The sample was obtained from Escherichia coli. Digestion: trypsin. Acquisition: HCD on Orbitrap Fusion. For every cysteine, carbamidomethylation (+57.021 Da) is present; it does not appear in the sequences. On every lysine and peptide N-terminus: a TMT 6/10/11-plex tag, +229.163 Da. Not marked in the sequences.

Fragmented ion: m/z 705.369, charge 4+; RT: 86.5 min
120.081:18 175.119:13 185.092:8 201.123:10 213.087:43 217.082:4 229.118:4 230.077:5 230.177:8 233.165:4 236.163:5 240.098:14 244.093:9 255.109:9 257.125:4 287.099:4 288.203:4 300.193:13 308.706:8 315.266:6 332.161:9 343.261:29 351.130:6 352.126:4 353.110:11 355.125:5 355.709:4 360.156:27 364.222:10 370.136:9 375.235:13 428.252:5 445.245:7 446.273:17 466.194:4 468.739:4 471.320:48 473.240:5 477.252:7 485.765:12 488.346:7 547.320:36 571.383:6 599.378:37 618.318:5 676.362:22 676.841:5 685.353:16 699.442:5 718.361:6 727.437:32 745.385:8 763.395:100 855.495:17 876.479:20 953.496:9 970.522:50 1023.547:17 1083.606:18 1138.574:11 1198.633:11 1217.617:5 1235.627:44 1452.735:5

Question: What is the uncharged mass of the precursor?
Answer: Subtract 1.00728 from the m/z and multiply the result by 4: 2817.447 Da.

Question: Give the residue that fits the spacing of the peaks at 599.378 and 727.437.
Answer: Observed 128.059, residue mass 128.059, matched to glutamine (Q).

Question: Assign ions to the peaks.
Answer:
y1 +R	175.12
y2 +I	288.20
y3 +S	375.24
y4 +A	446.27
y5 +T	547.32
y6 +E	676.36
y7 +S	763.40
y8 +I	876.48
y9 +F	1023.55
y10 +D	1138.57
y11 +P	1235.63
y11^2+	618.32
b3 +IQQ	599.38
b4 +Q	727.44
b5 +Q	855.50
b6 +D	970.52
b7 +I	1083.61
b8 +D	1198.63
y7-H2O	745.39
y11-H2O	1217.62
b6-NH3	953.50
b11-H2O	1452.74
internal-PD-CO	185.09
internal-IS	201.12
internal-PD	213.09
internal-SE	217.08
internal-DI	229.12
internal-DN	230.08
internal-QD	244.09
internal-QQ	257.13
internal-DNG	287.10
internal-PDF	360.16
internal-LPDF	473.24
immonium F	120.08

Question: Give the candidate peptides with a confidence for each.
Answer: IQQQQDIDNGTLPDFISETASIR (99%)